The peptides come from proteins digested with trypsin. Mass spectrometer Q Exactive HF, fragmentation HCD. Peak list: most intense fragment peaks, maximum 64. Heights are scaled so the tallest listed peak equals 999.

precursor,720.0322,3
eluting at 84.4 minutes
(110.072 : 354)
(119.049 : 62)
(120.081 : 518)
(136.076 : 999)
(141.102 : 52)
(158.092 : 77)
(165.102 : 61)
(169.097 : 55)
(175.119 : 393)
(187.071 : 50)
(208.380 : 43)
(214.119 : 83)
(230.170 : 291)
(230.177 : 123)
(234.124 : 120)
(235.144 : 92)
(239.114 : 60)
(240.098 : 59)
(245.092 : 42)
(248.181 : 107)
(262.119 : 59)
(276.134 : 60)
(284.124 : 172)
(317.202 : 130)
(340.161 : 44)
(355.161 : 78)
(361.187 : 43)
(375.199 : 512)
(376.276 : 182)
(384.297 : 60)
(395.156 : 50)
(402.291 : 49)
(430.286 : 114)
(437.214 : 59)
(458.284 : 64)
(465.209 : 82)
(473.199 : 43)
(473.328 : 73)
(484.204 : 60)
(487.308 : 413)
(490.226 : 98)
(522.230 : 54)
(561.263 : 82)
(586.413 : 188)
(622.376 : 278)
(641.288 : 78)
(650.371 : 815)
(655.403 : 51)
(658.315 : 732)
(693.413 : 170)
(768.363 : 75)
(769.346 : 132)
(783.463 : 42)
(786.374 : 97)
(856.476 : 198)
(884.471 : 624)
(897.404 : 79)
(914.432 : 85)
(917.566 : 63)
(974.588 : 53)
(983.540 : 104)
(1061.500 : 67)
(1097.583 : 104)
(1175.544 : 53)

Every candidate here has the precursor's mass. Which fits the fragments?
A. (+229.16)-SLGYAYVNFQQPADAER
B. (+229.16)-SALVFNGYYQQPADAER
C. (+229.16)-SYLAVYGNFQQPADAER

Answer: A
The matched b and y ions number 16 for A, 8 for B and 12 for C.

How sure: near certain
Ion assignments:
120.081 imm(F)
136.076 imm(Y)
141.102 internal PA-CO
158.092 y_1-NH3
169.097 internal PA
175.119 y_1
187.071 internal AD
214.119 internal VN
230.170 tag ion
234.124 internal NF-CO
262.119 internal NF
276.134 internal FQ
284.124 internal PAD
317.202 b_1
355.161 internal PADA
361.187 internal VNF
375.199 y_3
402.291 a_2
430.286 b_2
473.199 y_4-NH3
484.204 internal PADAE
487.308 b_3
490.226 y_4
561.263 y_5
622.376 a_4
641.288 y_6-NH3
650.371 b_4
658.315 y_6
768.363 y_7-H2O
769.346 y_7-NH3
786.374 y_7
856.476 a_6
884.471 b_6
897.404 y_8-NH3
914.432 y_8
983.540 b_7
1061.500 y_9
1097.583 b_8
1175.544 y_10